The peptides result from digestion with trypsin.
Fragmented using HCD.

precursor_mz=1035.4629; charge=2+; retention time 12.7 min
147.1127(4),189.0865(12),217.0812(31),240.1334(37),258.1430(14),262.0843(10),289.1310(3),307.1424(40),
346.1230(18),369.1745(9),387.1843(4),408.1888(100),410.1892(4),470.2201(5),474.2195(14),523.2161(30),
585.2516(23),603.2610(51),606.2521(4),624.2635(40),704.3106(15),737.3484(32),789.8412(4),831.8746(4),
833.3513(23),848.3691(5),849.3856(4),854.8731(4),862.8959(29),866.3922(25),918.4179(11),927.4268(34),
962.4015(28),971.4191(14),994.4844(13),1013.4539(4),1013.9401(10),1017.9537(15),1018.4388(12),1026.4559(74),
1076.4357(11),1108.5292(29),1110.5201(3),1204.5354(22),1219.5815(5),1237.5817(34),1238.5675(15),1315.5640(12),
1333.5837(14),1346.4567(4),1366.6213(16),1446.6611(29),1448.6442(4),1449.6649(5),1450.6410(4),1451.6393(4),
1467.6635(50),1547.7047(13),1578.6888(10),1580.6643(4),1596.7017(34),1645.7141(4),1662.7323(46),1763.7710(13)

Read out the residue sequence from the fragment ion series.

A precursor at m/z 1035.4629 with charge 2+ means a neutral mass of 2068.911 Da.

y-ion ladder, read starting at the C-terminus, from H2O plus a proton (19.018):
y1 147.1127: +128.0949 = K
y2 307.1424: +160.0297 = C(+57.02)
y3 408.1888: +101.0464 = T
y4 523.2161: +115.0273 = D
y5 624.2635: +101.0474 = T
y6 737.3484: +113.0849 = L/I
y7 866.3922: +129.0438 = E
y8 994.4844: +128.0922 = K
y9 1108.5292: +114.0448 = N
y10 1237.5817: +129.0525 = E
y11 1366.6213: +129.0396 = E
y12 1467.6635: +101.0422 = T
y13 1596.7017: +129.0382 = E
Mass difference, last y ion to MH+: 473.22 = a gap (residues unknown)

b series, reading in from the N-terminus, initial value a proton (1.007):
b2 217.0812: +216.0739 = a gap that may be D + T, or E + S (this step gives no order)
b3 346.1230: +129.0418 = E
b4 474.2195: +128.0965 = K
b5 603.2610: +129.0415 = E
b6 704.3106: +101.0496 = T
b7 833.3513: +129.0407 = E
b8 962.4015: +129.0502 = E
b9 1076.4357: +114.0342 = N
b10 1204.5354: +128.0997 = K
b11 1333.5837: +129.0483 = E
b12 1446.6611: +113.0774 = L/I
b13 1547.7047: +101.0436 = T
b14 1662.7323: +115.0276 = D
b15 1763.7710: +101.0387 = T
Spacing between the final b ion and MH+ minus water: 288.14 = a gap that may be C(+57.02) + K (this step gives no order)

From these steps alone: <216.0739>EKETEENKELTDTC[Carbamidomethyl]K. Leu and Ile weigh the same, so both are written L.

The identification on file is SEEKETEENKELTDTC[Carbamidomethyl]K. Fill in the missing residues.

Gap 216.0739 -> SE (216.075)
Total: 2068.911 Da calculated, 2068.911 Da from the precursor.

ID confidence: 99%
Peak labels: 408.19 is y3, 1026.46 is precursor-H2O++, 603.26 is b5, 1467.66 is y12, 1662.73 is b14, 307.14 is y2, 624.26 is y5, 240.13 is int. EK-H2O, 927.43 is y15++, 1596.70 is y13, 1237.58 is y10, 737.35 is y6, 217.08 is b2, 523.22 is y4, 1108.53 is y9, 1446.66 is b12, 862.90 is y14++, 962.40 is b8, 866.39 is y7, 585.25 is b5-H2O, 833.35 is b7, 1204.54 is b10, 346.12 is b3, 1366.62 is y11, 704.31 is b6, 258.14 is int. EK, 474.22 is b4, 1333.58 is b11, 994.48 is y8, 1547.70 is b13, 1763.77 is b15, 189.09 is a2, 1315.56 is b11-H2O, 918.42 is y15-H2O++, 1076.44 is b9, 1578.69 is y13-H2O, 262.08 is int. TC[Carbamidomethyl], 369.17 is int. EEK-H2O, 1449.66 is y12-H2O, 848.37 is y7-H2O, 831.87 is b14++, 147.11 is y1, 606.25 is y5-H2O, 387.18 is int. EEK, 1645.71 is b14-NH3, 1451.64 is y12-NH3 iso1, 1450.64 is y12-NH3, 789.84 is y13-H2O++, 289.13 is y2-H2O